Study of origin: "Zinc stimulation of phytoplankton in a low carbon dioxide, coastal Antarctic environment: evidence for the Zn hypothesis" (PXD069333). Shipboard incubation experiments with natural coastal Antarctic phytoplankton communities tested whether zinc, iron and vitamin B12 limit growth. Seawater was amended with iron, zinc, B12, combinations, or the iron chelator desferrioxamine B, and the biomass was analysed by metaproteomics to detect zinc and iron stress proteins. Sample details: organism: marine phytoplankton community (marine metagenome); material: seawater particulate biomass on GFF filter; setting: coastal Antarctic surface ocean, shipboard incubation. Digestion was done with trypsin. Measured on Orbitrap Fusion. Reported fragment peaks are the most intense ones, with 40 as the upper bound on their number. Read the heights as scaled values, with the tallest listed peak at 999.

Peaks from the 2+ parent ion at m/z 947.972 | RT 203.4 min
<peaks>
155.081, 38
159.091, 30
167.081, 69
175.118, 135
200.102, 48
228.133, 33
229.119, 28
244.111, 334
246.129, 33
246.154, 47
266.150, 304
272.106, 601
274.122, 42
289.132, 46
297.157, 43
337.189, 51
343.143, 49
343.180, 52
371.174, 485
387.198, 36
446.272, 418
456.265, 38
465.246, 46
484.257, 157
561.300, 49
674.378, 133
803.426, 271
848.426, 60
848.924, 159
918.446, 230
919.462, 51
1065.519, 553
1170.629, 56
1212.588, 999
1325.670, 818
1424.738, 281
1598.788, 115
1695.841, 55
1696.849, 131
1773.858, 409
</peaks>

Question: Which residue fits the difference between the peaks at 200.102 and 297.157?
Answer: The gap comes to 97.055. The residue that fits is proline (P), residue mass 97.053.

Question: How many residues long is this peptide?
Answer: It has 17 residues.

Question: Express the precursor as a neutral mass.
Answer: Multiplying (m/z − 1.00728) by 2 gives a neutral mass of 1893.929 Da.

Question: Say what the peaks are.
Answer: y1 at 175.118; b3 at 200.102; internal LD at 229.119; internal PC[+71.0371]-CO at 244.111; internal C[+71.0371]V-CO at 246.129; y2 at 246.154; internal PC[+71.0371] at 272.106; internal C[+71.0371]V at 274.122; b4 at 297.157; internal APC[+71.0371] at 343.143; internal PC[+71.0371]V at 371.174; y4 at 446.272; internal PC[+71.0371]VL at 484.257; y5 at 561.300; y6 at 674.378; y7 at 803.426; y14++ at 848.426; y8 at 918.446; y16++ at 919.462; y9 at 1065.519; y10 at 1212.588; y11 at 1325.670; y12 at 1424.738; y13 at 1598.788; y14 at 1695.841

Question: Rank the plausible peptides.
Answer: GAAPC[+71.0371]VLFFDELDSIAR
How sure: 90%

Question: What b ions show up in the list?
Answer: b3 and b4.

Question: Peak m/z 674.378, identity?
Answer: At m/z 674.378 the ion is y6, which denotes the last 6 residues (LDSIAR), charge 1+.

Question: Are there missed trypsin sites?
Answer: None were missed.